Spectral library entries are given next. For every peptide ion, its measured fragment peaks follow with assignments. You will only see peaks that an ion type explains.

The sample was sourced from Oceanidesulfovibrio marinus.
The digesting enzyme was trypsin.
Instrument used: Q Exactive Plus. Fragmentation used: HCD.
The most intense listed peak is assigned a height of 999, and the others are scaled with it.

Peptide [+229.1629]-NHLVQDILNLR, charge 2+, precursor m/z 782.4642
-----
110.072,149 [imm(H)]
158.092,100 [y1-NH3+]
175.119,825 [y1+]
228.134,93 [internal-VQ]
230.170,889 [tag ion]
251.150,60 [internal-HL]
271.176,85 [y2-NH3+]
288.202,95 [y2+]
316.218,113 [a1+]
344.213,630 [b1+]
385.219,140 [y3-NH3+]
402.245,80 [y3+]
453.277,189 [a2+]
468.758,467 [b6++]
481.272,559 [b2+]
515.329,105 [y4+]
525.300,170 [b7++]
566.361,83 [a3+]
581.842,61 [b8++]
594.356,460 [b3+]
610.860,74 [y10++]
628.414,999 [y5+]
638.865,96 [b9++]
693.424,276 [b4+]
743.443,102 [y6+]
773.461,110 [precursor-H2O++]
773.950,667 [precursor-NH3++]
821.488,91 [b5+]
871.497,184 [y7+]
936.510,569 [b6+]
970.568,327 [y8+]
1083.651,261 [y9+]
1220.710,237 [y10+]
-----
Probability correct: 0.99

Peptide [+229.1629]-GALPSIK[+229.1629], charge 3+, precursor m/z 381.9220
-----
157.097,71 [internal-PS-CO]
167.081,55 [internal-PS-H2O]
185.092,70 [internal-PS]
230.170,162 [tag ion]
245.183,13 [y2++]
287.191,58 [b1+]
330.233,165 [a2+]
337.225,72 [y4++]
358.228,756 [b2+]
359.248,11 [y1-NH3+]
376.275,974 [y1+]
443.317,225 [a3+]
471.312,999 [b3+]
489.359,300 [y2+]
558.380,38 [y3-H2O+]
568.365,24 [b4+]
576.391,327 [y3+]
627.402,49 [a5+]
637.386,135 [b5-H2O+]
655.393,146 [b5+]
673.443,34 [y4+]
-----
Probability correct: 0.99

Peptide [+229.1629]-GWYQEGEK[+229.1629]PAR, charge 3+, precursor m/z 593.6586
-----
101.071,125 [imm(Q)]
102.055,120 [imm(E)]
112.087,97 [imm(R-NH3)]
136.076,168 [imm(Y)]
158.092,130 [y1-NH3+]
175.119,781 [y1+]
230.170,999 [tag ion]
287.191,94 [b1+]
326.182,288 [y3-NH3+]
343.208,247 [y3+]
350.737,568 [y4++]
443.769,677 [y6++]
473.270,160 [b2+]
587.652,134 [precursor-H2O+++]
587.985,170 [precursor-NH3+++]
636.334,227 [b3+]
653.853,119 [y9++]
718.882,509 [b8++]
746.893,85 [y10++]
764.391,112 [b4+]
802.921,274 [b10++]
893.434,163 [b5+]
1079.494,125 [b7+]
-----
Probability correct: 0.99

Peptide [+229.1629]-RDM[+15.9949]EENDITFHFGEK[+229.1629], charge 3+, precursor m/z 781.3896
-----
110.072,403 [imm(H)]
120.081,87 [imm(F)]
230.170,189 [tag ion]
257.140,68 [internal-FH-CO]
285.134,132 [internal-FH]
376.275,190 [y1+]
423.737,458 [y5++]
497.271,69 [y6++]
505.318,90 [y2+]
547.796,70 [y7++]
562.340,702 [y3+]
568.248,299 [b7++]
604.336,135 [y8++]
624.788,59 [b8++]
666.307,93 [b9-H2O++]
675.314,148 [b9++]
709.408,683 [y4+]
739.841,82 [b10-H2O++]
748.845,105 [b10++]
759.358,72 [b4-H2O+]
760.055,999 [precursor-CH4SO+++]
775.384,78 [precursor-H2O+++]
846.466,221 [y5+]
993.538,78 [y6+]
1071.486,70 [b7-CH4SO+]
1135.491,84 [b7+]
1432.694,58 [b10-CH4SO+]
1496.690,66 [b10+]
-----
Probability correct: 0.99

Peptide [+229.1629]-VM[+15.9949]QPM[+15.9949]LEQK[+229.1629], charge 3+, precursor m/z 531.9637
-----
101.071,78 [imm(Q)]
102.055,88 [imm(E)]
230.170,408 [tag ion]
243.134,71 [internal-LE]
245.095,201 [internal-PM[+15.9949]]
301.243,64 [a1+]
329.238,75 [b1+]
376.275,745 [y1+]
476.274,225 [b2+]
487.306,190 [y2-NH3+]
495.779,85 [y6++]
504.334,677 [y2+]
510.630,87 [precursor-CH4SO+++]
540.334,126 [b3-CH4SO+]
576.337,75 [a3+]
604.332,999 [b3+]
615.367,112 [y3-H2O+]
633.377,482 [y3+]
746.460,320 [y4+]
784.418,90 [b5-CH4SO+]
848.419,163 [b5+]
-----
Probability correct: 0.99